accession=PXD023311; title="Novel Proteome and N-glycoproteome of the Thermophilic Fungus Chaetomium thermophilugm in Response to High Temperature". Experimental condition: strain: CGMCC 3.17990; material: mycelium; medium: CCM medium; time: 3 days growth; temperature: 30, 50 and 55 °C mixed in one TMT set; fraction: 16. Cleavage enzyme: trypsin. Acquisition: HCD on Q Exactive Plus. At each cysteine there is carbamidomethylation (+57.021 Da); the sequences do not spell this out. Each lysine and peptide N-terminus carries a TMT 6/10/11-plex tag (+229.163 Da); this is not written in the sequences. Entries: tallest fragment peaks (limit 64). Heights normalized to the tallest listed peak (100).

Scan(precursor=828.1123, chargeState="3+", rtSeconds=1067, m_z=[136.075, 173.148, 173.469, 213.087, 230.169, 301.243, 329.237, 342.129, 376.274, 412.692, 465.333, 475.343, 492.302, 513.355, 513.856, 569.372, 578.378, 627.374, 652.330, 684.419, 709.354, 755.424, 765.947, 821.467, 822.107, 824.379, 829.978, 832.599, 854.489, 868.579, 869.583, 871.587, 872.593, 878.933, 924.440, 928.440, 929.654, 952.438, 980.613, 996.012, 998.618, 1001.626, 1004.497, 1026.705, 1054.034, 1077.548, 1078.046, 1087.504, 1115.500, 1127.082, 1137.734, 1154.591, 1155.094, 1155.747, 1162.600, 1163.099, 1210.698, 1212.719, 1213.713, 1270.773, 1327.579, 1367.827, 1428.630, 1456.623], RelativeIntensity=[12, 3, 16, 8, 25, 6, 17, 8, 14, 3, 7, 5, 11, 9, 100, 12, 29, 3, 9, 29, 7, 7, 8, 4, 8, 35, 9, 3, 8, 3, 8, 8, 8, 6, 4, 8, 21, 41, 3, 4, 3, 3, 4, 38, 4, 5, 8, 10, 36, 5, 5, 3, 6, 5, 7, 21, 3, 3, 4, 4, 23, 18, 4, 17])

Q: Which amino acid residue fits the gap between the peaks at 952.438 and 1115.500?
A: The gap comes to 163.062. The residue that fits is tyrosine (Y), residue mass 163.063.

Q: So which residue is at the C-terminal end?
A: K, lysine.

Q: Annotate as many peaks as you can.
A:
376.274 y1 +K
475.343 y2 +V
832.599 y3 +K
929.654 y4 +P
465.333 y4²⁺
1026.705 y5 +P
513.856 y5²⁺
1155.747 y6 +E
578.378 y6²⁺
1270.773 y7 +D
1367.827 y8 +P
684.419 y8²⁺
765.947 y9²⁺ +Y
829.978 y10²⁺ +Q
996.012 y13²⁺ +CGD
1077.548 y14²⁺ +Y
329.237 b1 +V
492.302 b2 +Y
652.330 b3 +C
709.354 b4 +G
824.379 b5 +D
952.438 b6 +Q
1115.500 b7 +Y
1327.579 b9 +PD
1456.623 b10 +E
1004.497 b13²⁺ +PPK
1054.034 b14²⁺ +V
1137.734 y6-H2O
569.372 y6-H2O²⁺
627.374 y7-NH3²⁺
821.467 y10-NH3²⁺
301.243 a1
924.440 a6
1087.504 a7
1428.630 a10
822.107 prec-H2O³⁺
213.087 internal PD
342.129 internal PDE
136.075 Y immonium
230.169 tag ion
1078.046 y14²⁺ 13C

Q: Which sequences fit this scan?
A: VYCGDQYPDEPPKVK [confident]

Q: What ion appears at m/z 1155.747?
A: At m/z 1155.747 the ion is y6, which denotes the last 6 residues (EPPKVK), charge 1+.